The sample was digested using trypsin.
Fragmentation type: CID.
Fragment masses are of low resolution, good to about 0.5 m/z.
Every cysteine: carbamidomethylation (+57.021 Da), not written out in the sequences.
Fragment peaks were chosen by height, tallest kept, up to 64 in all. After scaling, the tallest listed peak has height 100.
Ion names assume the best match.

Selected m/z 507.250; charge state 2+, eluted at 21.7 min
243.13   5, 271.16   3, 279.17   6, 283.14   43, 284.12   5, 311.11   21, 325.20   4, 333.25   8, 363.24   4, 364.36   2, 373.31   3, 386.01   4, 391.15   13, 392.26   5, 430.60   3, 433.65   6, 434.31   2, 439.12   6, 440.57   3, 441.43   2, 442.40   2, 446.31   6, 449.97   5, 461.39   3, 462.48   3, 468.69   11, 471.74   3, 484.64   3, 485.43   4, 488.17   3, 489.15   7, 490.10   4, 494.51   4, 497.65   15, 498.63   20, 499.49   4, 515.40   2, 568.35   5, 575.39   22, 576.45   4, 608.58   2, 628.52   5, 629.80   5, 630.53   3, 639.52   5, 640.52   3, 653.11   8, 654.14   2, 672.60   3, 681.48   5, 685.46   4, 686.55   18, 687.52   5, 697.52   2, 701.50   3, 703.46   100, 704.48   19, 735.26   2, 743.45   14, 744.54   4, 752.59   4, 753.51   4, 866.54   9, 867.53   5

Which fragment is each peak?
333.25,y3
446.31,y4
575.39,y5
703.46,y6
866.54,y7
311.11,b2
568.35,b4
681.48,b5
685.46,y6-H2O
283.14,a2
498.63,parent-H2O++
576.45,y5 M+1
704.48,y6 M+1

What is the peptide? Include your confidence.
FYQEIGEK, 0.99

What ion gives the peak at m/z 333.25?
The peak at m/z 333.25 is assigned to y3, which represents the last 3 residues (GEK), charge 1+.

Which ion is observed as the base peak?
m/z: 703.46 | Ion: y6 | Description: the last 6 residues (QEIGEK), charge 1+

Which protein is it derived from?
Glucose starvation-inducible protein B (gsiB, P26907), residues 48 to 55.